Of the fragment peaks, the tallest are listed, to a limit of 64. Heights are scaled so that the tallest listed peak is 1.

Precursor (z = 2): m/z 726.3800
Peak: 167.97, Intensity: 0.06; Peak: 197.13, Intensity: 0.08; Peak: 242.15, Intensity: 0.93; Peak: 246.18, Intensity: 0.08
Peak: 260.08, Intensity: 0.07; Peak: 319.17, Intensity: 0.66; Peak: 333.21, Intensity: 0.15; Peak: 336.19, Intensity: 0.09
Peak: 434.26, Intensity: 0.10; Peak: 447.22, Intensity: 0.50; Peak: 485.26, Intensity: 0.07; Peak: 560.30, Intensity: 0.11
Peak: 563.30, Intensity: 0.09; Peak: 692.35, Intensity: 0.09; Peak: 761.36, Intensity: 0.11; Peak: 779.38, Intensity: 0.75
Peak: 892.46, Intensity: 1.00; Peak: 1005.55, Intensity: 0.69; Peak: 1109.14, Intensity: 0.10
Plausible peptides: {"[Acetyl]-YLQILSEETSVK": 0.99}
Formula: C65H106N14O23; Protein: Interferon-induced, double-stranded RNA-activated protein kinase (EIF2AK2, P19525); Position in protein: 162-173; Order taken from the database: Y1-L2, V11-K12
Peak annotations: y8+ 892.46, internal LQ 242.15, y7+ 779.38, y9+ 1005.55, b2+ 319.17, b3+ 447.22, y3+ 333.21, b4+ 560.30, y4+ 434.26, y6+ 692.35, y5+ 563.30, y2+ 246.18

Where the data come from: The origin of the sample is Homo sapiens. Tandem mass spectra were obtained by HCD.